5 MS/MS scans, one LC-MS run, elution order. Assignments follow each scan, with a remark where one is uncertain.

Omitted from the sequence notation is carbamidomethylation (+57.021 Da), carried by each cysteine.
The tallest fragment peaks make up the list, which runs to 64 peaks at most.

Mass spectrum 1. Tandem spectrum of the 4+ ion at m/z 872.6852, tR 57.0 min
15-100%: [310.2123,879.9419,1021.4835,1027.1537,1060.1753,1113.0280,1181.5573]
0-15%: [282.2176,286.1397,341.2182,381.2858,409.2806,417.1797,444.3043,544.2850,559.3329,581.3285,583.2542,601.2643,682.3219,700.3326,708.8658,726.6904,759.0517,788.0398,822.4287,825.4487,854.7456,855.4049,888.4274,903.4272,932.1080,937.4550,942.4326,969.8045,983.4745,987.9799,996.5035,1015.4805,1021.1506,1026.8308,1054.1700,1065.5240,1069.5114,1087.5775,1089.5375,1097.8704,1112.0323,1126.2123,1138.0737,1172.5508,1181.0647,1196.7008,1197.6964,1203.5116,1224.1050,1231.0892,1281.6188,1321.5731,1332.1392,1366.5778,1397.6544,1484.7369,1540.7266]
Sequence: no peptide assigned

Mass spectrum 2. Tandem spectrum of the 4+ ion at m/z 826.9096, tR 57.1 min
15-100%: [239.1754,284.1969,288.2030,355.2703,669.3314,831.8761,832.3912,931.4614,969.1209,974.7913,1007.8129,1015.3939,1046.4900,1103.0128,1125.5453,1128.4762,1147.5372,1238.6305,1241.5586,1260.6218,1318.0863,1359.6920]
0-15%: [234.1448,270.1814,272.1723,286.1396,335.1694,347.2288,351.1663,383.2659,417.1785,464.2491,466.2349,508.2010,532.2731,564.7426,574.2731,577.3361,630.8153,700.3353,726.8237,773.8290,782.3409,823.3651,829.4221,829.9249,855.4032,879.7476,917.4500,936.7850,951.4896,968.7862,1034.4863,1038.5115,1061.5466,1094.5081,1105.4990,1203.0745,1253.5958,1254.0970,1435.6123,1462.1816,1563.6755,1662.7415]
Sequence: LGLVN[Deamidated]GLMTTVHSYTNDQVLTDVYHEDLR (fairly high)
Annotation: {"y2": 288.2030, "b3": 284.1969, "y9": 1147.5372, "y10": 1260.6218, "y6": 832.3912, "y25^3+": 974.7913, "y8": 1046.4900, "y5": 669.3314, "a4": 355.2703, "y18^2+": 1103.0128, "y7": 931.4614, "y11": 1359.6920, "y26^3+": 1007.8129, "y21^2+ 13C": 1254.0970, "internal N[Deamidated]GL": 286.1396, "y9^2+": 574.2731, "y10^2+": 630.8153, "y17^2+": 1034.4863, "y4": 532.2731, "b4": 383.2659, "internal GLV": 270.1814, "y21^2+": 1253.5958, "y22^3+": 879.7476, "y20^2+": 1203.0745, "y5^2+": 335.1694, "y23^3+": 917.4500, "internal N[Deamidated]GLM": 417.1785, "y18-NH3^2+": 1094.5081, "y7^2+": 466.2349}

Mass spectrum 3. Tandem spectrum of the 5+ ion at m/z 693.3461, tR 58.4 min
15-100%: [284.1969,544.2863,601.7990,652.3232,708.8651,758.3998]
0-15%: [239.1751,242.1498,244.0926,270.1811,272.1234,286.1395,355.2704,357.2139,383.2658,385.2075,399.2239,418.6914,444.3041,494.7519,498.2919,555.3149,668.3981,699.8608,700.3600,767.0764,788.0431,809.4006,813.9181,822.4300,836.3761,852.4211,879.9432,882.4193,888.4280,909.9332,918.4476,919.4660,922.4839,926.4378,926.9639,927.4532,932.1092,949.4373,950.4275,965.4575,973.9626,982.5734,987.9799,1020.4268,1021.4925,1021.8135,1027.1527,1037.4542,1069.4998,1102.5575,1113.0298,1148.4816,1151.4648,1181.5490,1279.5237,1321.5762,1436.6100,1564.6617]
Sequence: LGVVNGLM[Oxidation]TTVHSYTN[Deamidated]DQVLTDVYHEDLRR (fairly high)
Annotation: {"y11^2+": 708.8651, "y10^2+": 652.3232, "y12^2+": 758.3998, "y8^2+": 544.2863, "y9^2+": 601.7990, "y22^3+": 888.4280, "y3": 444.3041, "y18^2+": 1113.0298, "y19^2+": 1181.5490, "y13-NH3^2+": 813.9181, "y7^2+": 494.7519, "y11-H2O^2+": 699.8608, "y13^2+": 822.4300, "y19^3+": 788.0431, "y16^2+": 987.9799, "internal DQ": 244.0926, "b3": 270.1811, "y14^2+": 879.9432, "b18-H2O^2+": 965.4575}

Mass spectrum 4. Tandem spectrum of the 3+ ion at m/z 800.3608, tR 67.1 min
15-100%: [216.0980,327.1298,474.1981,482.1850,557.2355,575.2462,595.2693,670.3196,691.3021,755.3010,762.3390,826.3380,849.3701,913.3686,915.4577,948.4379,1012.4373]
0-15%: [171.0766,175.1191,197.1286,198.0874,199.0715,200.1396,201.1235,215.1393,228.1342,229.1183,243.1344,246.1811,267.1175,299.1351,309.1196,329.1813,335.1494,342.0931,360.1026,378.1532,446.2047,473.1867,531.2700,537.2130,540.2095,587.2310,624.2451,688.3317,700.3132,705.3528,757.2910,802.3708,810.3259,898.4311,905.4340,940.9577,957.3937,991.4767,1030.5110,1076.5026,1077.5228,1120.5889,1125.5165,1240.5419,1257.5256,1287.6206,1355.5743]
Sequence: [Delta:H(2)C(2)]-DGQFTLNLEDDIVSACLM[Oxidation]CR (fairly high)
Annotation: {"y7": 913.3686, "b3": 327.1298, "y8": 1012.4373, "y7-CH4SO": 849.3701, "b5-H2O": 557.2355, "y5": 755.3010, "b6-H2O": 670.3196, "y8-CH4SO": 948.4379, "y6": 826.3380, "b8": 915.4577, "b4": 474.1981, "b5": 575.2462, "y3": 482.1850, "y4": 595.2693, "y5-CH4SO": 691.3021, "y6-CH4SO": 762.3390, "internal LN": 228.1342, "b7": 802.3708, "y2": 335.1494, "b3-H2O": 309.1196, "b2": 199.0715, "y1": 175.1191, "y11": 1355.5743, "internal LEDD": 473.1867, "internal LN-CO": 200.1396, "b11-NH3": 1257.5256, "internal DI-CO": 201.1235, "y5^2+": 378.1532, "y10": 1240.5419, "internal EDD": 360.1026, "internal DI": 229.1183, "b6": 688.3317, "internal TL": 215.1393, "internal TLN": 329.1813, "a4": 446.2047, "b8-NH3": 898.4311, "internal EDD-H2O": 342.0931, "y9": 1125.5165, "y4-CH4SO": 531.2700, "internal LE": 243.1344, "a2": 171.0766, "internal TL-H2O": 197.1286, "a3": 299.1351}

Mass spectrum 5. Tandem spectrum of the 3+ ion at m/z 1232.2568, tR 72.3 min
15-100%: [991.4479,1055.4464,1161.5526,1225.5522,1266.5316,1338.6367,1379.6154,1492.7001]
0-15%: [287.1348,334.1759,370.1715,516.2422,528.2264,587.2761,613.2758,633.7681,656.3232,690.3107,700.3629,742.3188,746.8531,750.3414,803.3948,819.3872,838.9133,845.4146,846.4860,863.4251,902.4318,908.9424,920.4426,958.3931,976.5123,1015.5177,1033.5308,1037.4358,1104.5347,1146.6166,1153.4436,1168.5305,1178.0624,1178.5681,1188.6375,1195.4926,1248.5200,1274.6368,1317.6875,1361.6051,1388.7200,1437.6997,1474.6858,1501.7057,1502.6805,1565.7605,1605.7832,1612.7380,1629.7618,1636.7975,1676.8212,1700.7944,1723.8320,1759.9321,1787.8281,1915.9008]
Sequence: LIGDAGEYTCDALIIATGASAQYLGLPSEESFM[Oxidation]GR isolated at M+2 (high)
Annotation: {"y9": 1055.4464, "y11": 1225.5522, "y9-CH4SO": 991.4479, "b13": 1379.6154, "b14": 1492.7001, "y12": 1338.6367, "b12": 1266.5316, "y11-CH4SO": 1161.5526, "y10": 1168.5305, "y13": 1501.7057, "b15": 1605.7832, "y12-CH4SO": 1274.6368, "y14": 1629.7618, "y5": 613.2758, "b13-H2O": 1361.6051, "b12-H2O": 1248.5200, "b9": 920.4426, "b14-H2O": 1474.6858, "b7": 656.3232, "y15": 1700.7944, "y13-CH4SO": 1437.6997, "y6": 742.3188, "y10-CH4SO": 1104.5347, "b8": 819.3872, "y9^2+": 528.2264, "y16": 1787.8281, "y14-CH4SO": 1565.7605, "y9-H2O": 1037.4358, "b16": 1676.8212, "internal SAQ": 287.1348, "b11": 1195.4926, "y8": 958.3931, "b9-H2O": 902.4318, "y18": 1915.9008, "y14-NH3": 1612.7380, "y16-CH4SO": 1723.8320, "internal YLG": 334.1759, "y15-CH4SO": 1636.7975}

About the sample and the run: Source organism: Cupriavidus necator H16. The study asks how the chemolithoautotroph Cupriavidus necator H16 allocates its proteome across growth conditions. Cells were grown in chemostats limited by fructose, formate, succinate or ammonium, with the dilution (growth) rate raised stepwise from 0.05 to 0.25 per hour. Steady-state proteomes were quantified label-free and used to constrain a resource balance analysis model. Conditions of this sample: strain: H16 (DSM 428); genome: GCA_000009285.2; material: whole cells; setting: chemostat steady state; medium: minimal medium, ammonium limitation (fructose carbon source); dilution rate: 0.25 per hour. The sample was digested using trypsin. Instrument = Q Exactive HF; fragmentation = HCD.